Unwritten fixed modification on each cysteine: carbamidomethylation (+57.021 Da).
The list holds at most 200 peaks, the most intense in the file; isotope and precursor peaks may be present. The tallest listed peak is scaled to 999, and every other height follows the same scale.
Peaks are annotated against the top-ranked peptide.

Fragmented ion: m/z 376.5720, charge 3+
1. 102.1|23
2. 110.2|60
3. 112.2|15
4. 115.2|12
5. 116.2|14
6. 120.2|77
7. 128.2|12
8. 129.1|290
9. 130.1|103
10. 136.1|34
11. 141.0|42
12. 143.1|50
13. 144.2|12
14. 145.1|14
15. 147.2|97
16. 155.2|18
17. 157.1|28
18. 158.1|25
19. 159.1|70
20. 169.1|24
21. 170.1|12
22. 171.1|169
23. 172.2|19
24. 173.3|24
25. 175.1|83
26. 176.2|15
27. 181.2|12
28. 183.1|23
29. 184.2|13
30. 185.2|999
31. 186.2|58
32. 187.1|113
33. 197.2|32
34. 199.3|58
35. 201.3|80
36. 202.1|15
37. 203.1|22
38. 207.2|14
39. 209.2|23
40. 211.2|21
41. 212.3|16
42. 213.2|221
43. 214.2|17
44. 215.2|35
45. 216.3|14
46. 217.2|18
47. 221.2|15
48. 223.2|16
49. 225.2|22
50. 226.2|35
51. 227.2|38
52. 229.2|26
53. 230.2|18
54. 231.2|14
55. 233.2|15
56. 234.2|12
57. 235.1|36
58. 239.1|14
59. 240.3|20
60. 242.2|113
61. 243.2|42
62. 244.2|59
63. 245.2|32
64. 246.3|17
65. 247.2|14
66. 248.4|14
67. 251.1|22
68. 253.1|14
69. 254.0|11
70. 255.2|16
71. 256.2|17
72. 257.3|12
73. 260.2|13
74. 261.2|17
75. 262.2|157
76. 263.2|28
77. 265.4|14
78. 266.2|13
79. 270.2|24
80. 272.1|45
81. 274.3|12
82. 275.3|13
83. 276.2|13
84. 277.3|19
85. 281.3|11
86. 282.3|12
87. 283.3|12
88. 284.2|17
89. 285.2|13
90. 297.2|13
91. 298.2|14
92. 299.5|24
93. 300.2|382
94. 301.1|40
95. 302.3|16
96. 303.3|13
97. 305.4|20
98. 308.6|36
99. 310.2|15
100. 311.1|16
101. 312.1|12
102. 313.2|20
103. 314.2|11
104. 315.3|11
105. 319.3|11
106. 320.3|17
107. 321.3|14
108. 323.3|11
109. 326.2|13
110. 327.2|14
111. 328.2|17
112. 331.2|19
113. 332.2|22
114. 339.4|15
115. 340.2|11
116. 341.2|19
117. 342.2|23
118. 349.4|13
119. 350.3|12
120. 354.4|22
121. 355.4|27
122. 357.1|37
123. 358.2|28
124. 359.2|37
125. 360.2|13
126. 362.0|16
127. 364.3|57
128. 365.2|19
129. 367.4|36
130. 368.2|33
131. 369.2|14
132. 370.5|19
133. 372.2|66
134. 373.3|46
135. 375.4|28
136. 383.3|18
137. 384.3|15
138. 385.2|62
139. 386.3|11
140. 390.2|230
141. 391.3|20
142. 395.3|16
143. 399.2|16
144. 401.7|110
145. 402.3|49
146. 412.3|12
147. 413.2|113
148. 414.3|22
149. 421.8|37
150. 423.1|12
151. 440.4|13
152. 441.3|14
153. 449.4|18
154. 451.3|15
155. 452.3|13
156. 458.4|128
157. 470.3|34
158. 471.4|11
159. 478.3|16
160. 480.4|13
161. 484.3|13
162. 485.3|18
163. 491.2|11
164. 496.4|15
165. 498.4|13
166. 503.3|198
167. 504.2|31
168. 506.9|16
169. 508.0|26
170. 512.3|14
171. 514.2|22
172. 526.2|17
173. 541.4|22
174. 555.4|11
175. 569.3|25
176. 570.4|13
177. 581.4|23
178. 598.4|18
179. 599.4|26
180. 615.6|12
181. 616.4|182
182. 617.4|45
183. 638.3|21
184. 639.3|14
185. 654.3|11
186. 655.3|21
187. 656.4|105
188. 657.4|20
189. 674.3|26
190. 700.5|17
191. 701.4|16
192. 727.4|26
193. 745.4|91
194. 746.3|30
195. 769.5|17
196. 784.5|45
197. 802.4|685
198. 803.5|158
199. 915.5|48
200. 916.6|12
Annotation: 129.1 y1-H2O, 147.2 y1, 185.2 a2, 213.2 b2, 262.2 y2, 372.2 y3-H2O, 390.2 y3, 391.3 y3 isotope, 401.7 y7^2, 458.4 y8^2, 503.3 y4, 504.2 y4 isotope, 616.4 y5, 617.4 y5 isotope, 745.4 y6, 746.3 y6 isotope, 802.4 y7, 803.5 y7 isotope, 915.5 y8, 916.6 y8 isotope
ID: IVIGELLKDK (confident)
Modified residues: none; Theoretical neutral mass: 1126.6962 Da; Bonds covered: 8 of 9; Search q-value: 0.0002

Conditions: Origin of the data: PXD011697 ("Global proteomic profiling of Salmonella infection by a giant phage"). This one is from Salmonella phage SPN3US. Sample details: material: cells; medium: M9CA medium with glucose. Peptides were generated by digestion with trypsin. Spectra were acquired on Orbitrap Fusion Lumos. The fragment scans are low resolution (about ±0.5 m/z).